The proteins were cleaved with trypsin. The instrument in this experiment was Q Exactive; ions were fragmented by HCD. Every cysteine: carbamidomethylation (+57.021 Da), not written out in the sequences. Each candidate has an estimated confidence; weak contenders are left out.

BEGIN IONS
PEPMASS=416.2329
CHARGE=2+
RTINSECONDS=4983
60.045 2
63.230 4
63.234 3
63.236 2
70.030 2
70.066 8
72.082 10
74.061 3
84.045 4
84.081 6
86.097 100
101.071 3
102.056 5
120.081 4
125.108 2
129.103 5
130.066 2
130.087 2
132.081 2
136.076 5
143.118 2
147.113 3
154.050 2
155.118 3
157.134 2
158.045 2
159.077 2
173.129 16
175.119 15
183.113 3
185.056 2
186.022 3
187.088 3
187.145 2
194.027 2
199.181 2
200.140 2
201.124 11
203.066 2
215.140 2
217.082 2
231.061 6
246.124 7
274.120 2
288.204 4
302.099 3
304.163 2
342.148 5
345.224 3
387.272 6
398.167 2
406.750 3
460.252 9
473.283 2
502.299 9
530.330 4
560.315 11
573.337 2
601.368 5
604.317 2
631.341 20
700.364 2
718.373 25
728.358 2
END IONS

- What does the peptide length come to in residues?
  Length: 7 residues.

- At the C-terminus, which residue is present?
  R, arginine.

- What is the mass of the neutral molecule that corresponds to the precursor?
  Taking the proton mass 1.00728 off the m/z and then multiplying by 2 gives 830.451 Da.

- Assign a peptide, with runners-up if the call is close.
  LSEDVIR
Conf.: 99%

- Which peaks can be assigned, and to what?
  imm. S = 60.045; imm. V = 72.082; imm. E-H2O = 84.045; imm. L/I = 86.097; imm. E = 102.056; a2 = 173.129; y1 = 175.119; b2-H2O = 183.113; b2 = 201.124; int. SE = 217.082; y2 = 288.204; y3 = 387.272; y4 = 502.299; y5 = 631.341; y6-H2O = 700.364; y6 = 718.373